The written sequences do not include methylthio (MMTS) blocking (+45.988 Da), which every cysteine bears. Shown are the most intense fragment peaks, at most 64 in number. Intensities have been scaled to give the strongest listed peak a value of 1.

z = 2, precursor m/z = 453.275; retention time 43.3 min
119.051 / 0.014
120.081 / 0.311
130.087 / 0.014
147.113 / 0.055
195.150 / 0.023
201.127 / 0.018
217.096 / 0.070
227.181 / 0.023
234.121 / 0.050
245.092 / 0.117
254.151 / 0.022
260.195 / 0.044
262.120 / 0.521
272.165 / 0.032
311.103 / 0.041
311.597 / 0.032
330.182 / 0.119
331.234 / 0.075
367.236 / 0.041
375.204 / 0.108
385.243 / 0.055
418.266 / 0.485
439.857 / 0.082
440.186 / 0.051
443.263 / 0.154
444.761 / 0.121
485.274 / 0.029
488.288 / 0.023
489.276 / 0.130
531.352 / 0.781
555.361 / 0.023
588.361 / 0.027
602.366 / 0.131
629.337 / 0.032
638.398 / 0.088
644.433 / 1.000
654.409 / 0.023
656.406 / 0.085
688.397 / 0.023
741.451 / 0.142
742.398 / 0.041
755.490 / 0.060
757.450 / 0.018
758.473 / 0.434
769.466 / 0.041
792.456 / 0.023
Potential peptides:
1. FNILSAIK: confident, 99%
Modified residues: none
Chemical formula: C43H72N10O11
Bond coverage: 7 of 7
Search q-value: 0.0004
Order not shown by the fragments: none
Assigned peaks:
m/z 147.113: y1
m/z 260.195: y2
m/z 331.234: y3
m/z 418.266: y4
m/z 531.352: y5
m/z 644.433: y6
m/z 758.473: y7
m/z 262.120: b2
m/z 375.204: b3
m/z 488.288: b4
m/z 130.087: y1-NH3
m/z 201.127: y4-NH3++
m/z 245.092: b2-NH3
m/z 629.337: b6-NH3
m/z 234.121: a2
m/z 444.761: parent-NH3++
m/z 254.151: internal LSA-H2O
m/z 272.165: internal LSA
m/z 385.243: internal ILSA
m/z 120.081: imm(F)

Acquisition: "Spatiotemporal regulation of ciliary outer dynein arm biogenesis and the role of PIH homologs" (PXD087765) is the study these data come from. Source species: Trypanosoma brucei. The study examines how PIH proteins, acting as cytoplasmic assembly factors, contribute to outer dynein arm assembly in Trypanosoma brucei. Proximity labelling (BioID) of four PIH proteins was performed, and cytosolic outer dynein arm complexes were pulled down via YFP-tagged intermediate chain IC1 from wild-type and PIH1D1 RNAi-depleted cells (72 h induction) to identify interactors. Cleavage enzyme: trypsin. Instrument | TripleTOF 5600.